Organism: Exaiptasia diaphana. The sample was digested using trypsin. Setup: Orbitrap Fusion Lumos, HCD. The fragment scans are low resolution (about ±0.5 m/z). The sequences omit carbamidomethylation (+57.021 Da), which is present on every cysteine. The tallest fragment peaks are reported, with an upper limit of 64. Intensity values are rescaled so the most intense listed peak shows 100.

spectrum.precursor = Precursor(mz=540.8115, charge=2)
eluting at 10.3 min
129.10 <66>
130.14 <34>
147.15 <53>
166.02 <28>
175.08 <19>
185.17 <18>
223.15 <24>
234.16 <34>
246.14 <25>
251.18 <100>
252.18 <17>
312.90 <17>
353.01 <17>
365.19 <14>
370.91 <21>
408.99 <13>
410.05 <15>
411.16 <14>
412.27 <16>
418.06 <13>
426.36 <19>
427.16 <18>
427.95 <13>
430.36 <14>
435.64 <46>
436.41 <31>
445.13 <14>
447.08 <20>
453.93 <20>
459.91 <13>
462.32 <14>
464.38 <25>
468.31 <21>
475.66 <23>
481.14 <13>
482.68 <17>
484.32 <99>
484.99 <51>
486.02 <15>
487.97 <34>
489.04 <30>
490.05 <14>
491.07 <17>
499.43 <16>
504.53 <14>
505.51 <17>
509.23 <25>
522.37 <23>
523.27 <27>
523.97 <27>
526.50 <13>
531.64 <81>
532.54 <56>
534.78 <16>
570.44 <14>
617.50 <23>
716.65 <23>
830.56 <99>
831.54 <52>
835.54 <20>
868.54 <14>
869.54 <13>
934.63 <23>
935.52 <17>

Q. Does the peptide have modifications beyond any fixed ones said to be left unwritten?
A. No, none to report.

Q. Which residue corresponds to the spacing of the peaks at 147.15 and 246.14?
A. The match is valine (V): gap 98.99, residue mass 99.07.

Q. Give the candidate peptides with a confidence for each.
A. LHNVKNEVK
ID confidence: very strong, 99%

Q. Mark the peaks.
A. 129.10 -> y1-H2O; 147.15 -> y1; 223.15 -> a2; 246.14 -> y2; 251.18 -> b2; 365.19 -> b3; 464.38 -> b4; 484.32 -> y8 2+; 531.64 -> prec-H2O 2+; 617.50 -> y5; 716.65 -> y6; 830.56 -> y7; 831.54 -> y7 13C; 835.54 -> b7; 934.63 -> b8; 935.52 -> b8 13C

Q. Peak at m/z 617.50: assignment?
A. m/z 617.50: y5, the last 5 residues (KNEVK), charge 1+.

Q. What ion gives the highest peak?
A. m/z 251.18 is identified as b2, representing the first 2 residues (LH), charge 1+.